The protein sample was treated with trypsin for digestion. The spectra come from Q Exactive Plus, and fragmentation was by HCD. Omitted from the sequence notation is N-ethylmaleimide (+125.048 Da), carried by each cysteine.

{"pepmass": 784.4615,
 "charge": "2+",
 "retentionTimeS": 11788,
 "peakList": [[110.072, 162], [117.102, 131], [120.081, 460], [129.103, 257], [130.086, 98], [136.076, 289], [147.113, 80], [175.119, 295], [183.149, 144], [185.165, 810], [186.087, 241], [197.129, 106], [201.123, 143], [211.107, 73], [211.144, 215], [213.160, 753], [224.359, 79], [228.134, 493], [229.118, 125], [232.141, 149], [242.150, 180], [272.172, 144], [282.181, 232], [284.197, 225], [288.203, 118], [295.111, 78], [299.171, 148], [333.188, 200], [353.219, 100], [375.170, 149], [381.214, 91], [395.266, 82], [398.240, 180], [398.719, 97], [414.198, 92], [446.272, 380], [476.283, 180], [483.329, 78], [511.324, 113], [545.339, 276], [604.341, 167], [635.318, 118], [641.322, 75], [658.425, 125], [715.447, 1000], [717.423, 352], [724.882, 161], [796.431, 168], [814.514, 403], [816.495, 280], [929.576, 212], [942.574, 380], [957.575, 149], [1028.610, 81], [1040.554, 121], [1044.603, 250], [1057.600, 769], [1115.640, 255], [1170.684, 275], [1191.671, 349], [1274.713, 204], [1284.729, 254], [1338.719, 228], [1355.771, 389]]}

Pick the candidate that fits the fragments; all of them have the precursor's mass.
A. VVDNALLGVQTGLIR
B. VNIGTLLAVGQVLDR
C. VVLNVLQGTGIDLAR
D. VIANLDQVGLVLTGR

D
Matches (b and y ions) = 2 for A, 1 for B, 1 for C and 17 for D.

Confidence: very strong
What each peak is:
  715.447 y7
  185.165 a2
  1057.600 y10
  213.160 b2
  228.134 int NL
  814.514 y8
  1355.771 y13
  446.272 y4
  942.574 y9
  175.119 y1
  545.339 y5
  1170.684 y11
  1284.729 y12
  186.087 int AN
  284.197 b3
  333.188 y3
  398.240 b4
  232.141 y2
  299.171 int IAN
  201.123 int LD-CO
  658.425 y6
  229.118 int LD
  511.324 b5
  414.198 int ANLD
  381.214 b4-NH3
  483.329 a5